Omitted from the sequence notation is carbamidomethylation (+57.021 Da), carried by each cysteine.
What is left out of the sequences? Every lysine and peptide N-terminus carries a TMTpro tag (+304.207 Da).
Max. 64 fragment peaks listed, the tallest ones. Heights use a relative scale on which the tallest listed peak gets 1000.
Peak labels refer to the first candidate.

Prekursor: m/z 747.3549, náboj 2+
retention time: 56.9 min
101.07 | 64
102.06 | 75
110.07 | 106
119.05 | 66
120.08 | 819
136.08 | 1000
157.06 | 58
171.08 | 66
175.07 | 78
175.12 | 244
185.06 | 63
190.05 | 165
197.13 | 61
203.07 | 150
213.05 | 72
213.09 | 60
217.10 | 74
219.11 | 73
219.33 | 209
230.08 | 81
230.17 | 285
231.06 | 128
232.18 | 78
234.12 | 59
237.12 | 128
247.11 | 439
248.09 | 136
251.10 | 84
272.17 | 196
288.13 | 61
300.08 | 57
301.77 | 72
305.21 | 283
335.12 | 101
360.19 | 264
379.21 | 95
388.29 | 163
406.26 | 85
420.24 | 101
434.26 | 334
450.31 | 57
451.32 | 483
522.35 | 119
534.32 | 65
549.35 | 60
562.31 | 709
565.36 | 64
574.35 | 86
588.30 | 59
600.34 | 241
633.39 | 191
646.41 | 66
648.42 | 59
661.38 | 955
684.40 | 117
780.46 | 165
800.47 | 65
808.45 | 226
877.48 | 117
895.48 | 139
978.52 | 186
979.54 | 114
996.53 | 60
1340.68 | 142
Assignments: y2 at 248.09, y3 at 335.12, b1 at 434.26, b2 at 562.31, b3 at 661.38, b4 at 808.45, b5 at 895.48, b6 at 996.53, y2-H2O at 230.08, y2-NH3 at 231.06, b6-H2O at 978.52, a1 at 406.26, a2 at 534.32, a3 at 633.39, a4 at 780.46, int SD-CO at 175.07, int SD-H2O at 185.06, int SD at 203.07, int YS at 251.10, imm. Q at 101.07, imm. E at 102.06, imm. F at 120.08, imm. Y at 136.08, cleaved tag at 305.21
Ranking:
#1 EQVFSTYSDN (firm)
Formula: C59[13C]7H97N13[15N]2O24
Mass error: -3.6 ppm
Matched intensity: 55%
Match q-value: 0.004
Order not fixed by the main ion series: D9-N10

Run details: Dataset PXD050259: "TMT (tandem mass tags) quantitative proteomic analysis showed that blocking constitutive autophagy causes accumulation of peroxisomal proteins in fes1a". Source organism: Arabidopsis thaliana. Experimental condition: material: seedlings; medium: MS solid medium. Peptides were produced with trypsin as the protease. Acquisition details: instrument Q Exactive HF, fragmentation HCD.